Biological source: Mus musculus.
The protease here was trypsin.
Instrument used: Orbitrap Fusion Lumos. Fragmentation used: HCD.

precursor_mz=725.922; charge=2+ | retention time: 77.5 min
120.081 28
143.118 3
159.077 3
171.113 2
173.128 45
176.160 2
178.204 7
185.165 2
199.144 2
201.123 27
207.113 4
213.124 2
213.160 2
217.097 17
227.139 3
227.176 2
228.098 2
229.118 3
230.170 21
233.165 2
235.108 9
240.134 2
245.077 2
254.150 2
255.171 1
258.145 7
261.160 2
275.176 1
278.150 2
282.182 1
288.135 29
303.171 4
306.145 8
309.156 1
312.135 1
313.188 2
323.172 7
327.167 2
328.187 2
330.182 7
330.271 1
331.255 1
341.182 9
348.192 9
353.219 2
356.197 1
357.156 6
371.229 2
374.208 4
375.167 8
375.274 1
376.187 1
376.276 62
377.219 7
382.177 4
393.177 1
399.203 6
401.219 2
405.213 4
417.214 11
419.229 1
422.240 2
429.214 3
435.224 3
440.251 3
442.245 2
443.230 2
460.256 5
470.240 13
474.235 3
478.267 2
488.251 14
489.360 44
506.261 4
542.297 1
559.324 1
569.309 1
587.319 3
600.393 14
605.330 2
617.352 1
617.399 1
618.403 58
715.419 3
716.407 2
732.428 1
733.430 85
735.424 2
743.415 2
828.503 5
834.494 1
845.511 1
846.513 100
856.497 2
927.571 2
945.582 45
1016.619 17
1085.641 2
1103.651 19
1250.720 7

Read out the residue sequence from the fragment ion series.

The precursor appears at m/z 725.922 with charge 2+; its neutral mass is 1449.829 Da.

y ions in order from the C-terminus, measured from water plus a proton (19.018):
y1 376.276: +357.258 = K(+229.16)
y2 489.360: +113.084 = L/I
y3 618.403: +129.043 = E
y4 733.430: +115.027 = D
y5 846.513: +113.083 = L/I
y6 945.582: +99.069 = V
y7 1016.619: +71.037 = A
y8 1103.651: +87.032 = S
y9 1250.720: +147.069 = F
Last y -> MH+ (whole peptide): 200.12 = maybe L/I + S, or T + V; order not shown

The b series is read from the N-terminus and starts from a proton (1.007):
b2 201.123: +200.116 = maybe L/I + S, or T + V; order not shown
b3 348.192: +147.069 = F
b4 435.224: +87.032 = S
b5 506.261: +71.037 = A
b6 605.330: +99.069 = V

Combined: <200.116>FSAVLDELK[TMT6plex]. These steps give only the mass of each gap. Leu and Ile weigh the same, so both are written L.

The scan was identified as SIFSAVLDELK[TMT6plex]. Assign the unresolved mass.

The gap of 200.116 is SI, calculated 200.116.
Its calculated mass is 1449.828 Da, and the precursor gives 1449.829.

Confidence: confident
Ions assigned: 120.081 [immonium F]; 143.118 [internal AV-CO]; 159.077 [internal SA]; 171.113 [internal AV]; 173.128 [a2+]; 185.165 [internal VL-CO]; 201.123 [b2+]; 207.113 [internal FS-CO]; 213.160 [internal VL]; 217.097 [internal FS-H2O]; 229.118 [internal LD]; 230.170 [tag ion]; 233.165 [internal IF-CO]; 235.108 [internal FS]; 240.134 [internal SAV-H2O]; 245.077 [internal DE]; 258.145 [internal SAV]; 261.160 [internal IF]; 288.135 [internal FSA-H2O]; 306.145 [internal FSA]; 328.187 [internal VLD]; 330.182 [b3-H2O+]; 348.192 [b3+]; 371.229 [internal SAVL]; 376.276 [y1+]; 405.213 [internal FSAV]; 417.214 [b4-H2O+]; 419.229 [internal IFSA]; 435.224 [b4+]; 478.267 [a5+]; 488.251 [b5-H2O+]; 489.360 [y2+]; 506.261 [b5+]; 587.319 [b6-H2O+]; 600.393 [y3-H2O+]; 605.330 [b6+]; 617.352 [y9-NH3++]; 618.403 [y3+]; 715.419 [y4-H2O+]; 716.407 [y4-NH3+]; 733.430 [y4+]; 828.503 [y5-H2O+]; 846.513 [y5+]; 927.571 [y6-H2O+]; 945.582 [y6+]; 1016.619 [y7+]; 1085.641 [y8-H2O+]; 1103.651 [y8+]; 1250.720 [y9+]